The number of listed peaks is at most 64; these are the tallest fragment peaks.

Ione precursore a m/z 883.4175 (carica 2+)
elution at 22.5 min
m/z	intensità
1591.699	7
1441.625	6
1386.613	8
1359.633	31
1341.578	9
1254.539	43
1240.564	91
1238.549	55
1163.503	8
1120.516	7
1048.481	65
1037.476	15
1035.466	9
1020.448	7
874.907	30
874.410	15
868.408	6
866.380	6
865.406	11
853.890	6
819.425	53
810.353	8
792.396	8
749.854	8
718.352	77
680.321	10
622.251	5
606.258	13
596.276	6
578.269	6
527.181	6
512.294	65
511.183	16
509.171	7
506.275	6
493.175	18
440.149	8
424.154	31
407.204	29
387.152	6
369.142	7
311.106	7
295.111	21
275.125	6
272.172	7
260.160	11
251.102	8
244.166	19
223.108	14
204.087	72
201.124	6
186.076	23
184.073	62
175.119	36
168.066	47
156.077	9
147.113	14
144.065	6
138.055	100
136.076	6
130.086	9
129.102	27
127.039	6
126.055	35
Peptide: SYRPVDGNYSDSHLR (prob. 0.99)
Modified residues: none
Formula: C75H112N24O26
Explained intensity: 33%
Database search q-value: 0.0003
Protein match: Inositol-polyphosphate 5-phosphatase (M513_04787, A0A085MAJ9)
Species: Trichuris suis
Order not fixed by the main ion series: S1-Y2, P4-V5, G7-D11, H13-L14
Assigned peaks:
* 175.119 = y(1)
* 512.294 = y(4)
* 1048.481 = y(9)
* 1163.503 = y(10)
* 1359.633 = y(12)
* 680.321 = y(12)++
* 251.102 = b(2)
* 407.204 = b(3)
* 718.352 = b(6)
* 1254.539 = b(11)
* 1341.578 = b(12)
* 1591.699 = b(14)
* 749.854 = y(13)-NH3++
* 223.108 = a(2)
* 874.410 = parent-H2O++
* 874.907 = parent-NH3++
* 136.076 = Y immonium

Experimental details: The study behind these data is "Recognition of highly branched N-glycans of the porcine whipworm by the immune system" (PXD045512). Organism(s): Trichuris suis. SDS-PAGE band excised, reduced, alkylated, in-gel trypsin digestion; nano-LC on Acclaim PepMap C18 (25 cm) with acetonitrile/formic acid gradient; Q Exactive HF Orbitrap, positive mode, top-10 HCD data-dependent acquisition. The enzyme used for digestion was trypsin.